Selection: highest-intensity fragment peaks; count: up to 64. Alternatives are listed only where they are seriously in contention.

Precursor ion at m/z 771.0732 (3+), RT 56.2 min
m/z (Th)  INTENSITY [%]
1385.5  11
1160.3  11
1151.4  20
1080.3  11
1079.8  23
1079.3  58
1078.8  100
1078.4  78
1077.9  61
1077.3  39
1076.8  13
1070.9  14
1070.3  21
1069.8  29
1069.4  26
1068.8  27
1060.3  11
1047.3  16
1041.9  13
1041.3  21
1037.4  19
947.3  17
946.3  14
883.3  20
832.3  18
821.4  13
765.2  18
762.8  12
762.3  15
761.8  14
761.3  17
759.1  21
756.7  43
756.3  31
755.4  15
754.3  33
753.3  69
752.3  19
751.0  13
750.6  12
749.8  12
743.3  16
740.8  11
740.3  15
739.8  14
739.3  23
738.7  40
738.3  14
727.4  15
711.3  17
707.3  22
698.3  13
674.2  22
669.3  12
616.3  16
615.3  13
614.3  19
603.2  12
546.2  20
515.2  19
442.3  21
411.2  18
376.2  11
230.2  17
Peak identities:
y5	821.4
y5++	411.2
y7	1037.4
y8	1151.4
y15++	883.3
y16++	947.3
b3	546.2
b4	603.2
b5	674.2
b6	761.3
b7	832.3
b8	946.3
b9	1047.3
b10	1160.3
b17++	1068.8
y3-NH3	616.3
b6-H2O	743.3
b9-H2O++ or y2-NH3	515.2
precursor-H2O+++	765.2
Leading candidate: [TMT6plex]-GMQGASANTLNSETSTK[TMT6plex]R 99%
Modified residues: a TMT 6/10/11-plex tag on the N-terminus and a TMT 6/10/11-plex tag on K17
Monoisotopic mass: 2310.2004 Da
Bond coverage: 12 of 17
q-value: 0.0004
From protein: Caspase-10 (CASP10, Q92851)
Protein positions: 255-272
Protein's organism: Homo sapiens
Residues whose order the peaks leave open: G1-M2, S12-E13, T14-K17

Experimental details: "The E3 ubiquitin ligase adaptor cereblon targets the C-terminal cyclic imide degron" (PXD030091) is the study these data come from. Organisms in this study: Homo sapiens and Bos taurus. Sample details: strain: MM.1S; material: cells. Proteolysis was carried out with trypsin. Spectra were recorded on Orbitrap Fusion Lumos using CID fragmentation. Fragments were measured at unit resolution, so match them within 0.5 m/z.